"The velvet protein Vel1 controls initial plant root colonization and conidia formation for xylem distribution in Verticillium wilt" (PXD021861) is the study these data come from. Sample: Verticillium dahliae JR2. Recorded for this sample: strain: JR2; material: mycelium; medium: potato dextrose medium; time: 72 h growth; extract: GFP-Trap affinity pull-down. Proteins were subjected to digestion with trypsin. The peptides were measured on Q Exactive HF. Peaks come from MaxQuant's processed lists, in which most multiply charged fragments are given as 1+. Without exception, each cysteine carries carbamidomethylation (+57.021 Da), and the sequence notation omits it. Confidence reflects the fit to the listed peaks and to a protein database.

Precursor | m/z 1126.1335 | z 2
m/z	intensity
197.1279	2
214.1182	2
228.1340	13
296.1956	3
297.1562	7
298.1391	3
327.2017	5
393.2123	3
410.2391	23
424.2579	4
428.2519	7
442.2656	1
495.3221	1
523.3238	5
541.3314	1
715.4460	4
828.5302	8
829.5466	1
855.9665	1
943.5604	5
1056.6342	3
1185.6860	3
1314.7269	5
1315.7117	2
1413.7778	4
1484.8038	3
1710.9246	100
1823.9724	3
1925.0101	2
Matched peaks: 715.45 -> y7, 828.53 -> y8 +I, 943.56 -> y9 +D, 1056.63 -> y10 +I, 1185.69 -> y11 +E, 1314.73 -> y12 +E, 1413.78 -> y13 +V, 1710.92 -> y16 +PEA, 855.97 -> y16 2+, 228.13 -> b2 +IN, 327.20 -> b3 +V, 428.25 -> b4 +T, 541.33 -> b5 +I, 410.24 -> b4-H2O, 523.32 -> b5-H2O, 214.12 -> int(NV), 298.14 -> int(PEA)
Putative IDs:
#1 INVTIPEAVEEIDIGGVTLIR, 99%
PTMs: none
Formula: C100H171N25O33
Calculated mass: 2250.2471 Da
Precursor error: +2.4 ppm
Share of listed intensity explained: 86%
Cleavages seen: 11 of 20
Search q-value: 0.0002
Protein's organism: Verticillium dahliae
Observed mass: 2250.252 Da
Stretches of unproven order: I1-N2, P6-A8, G15-R21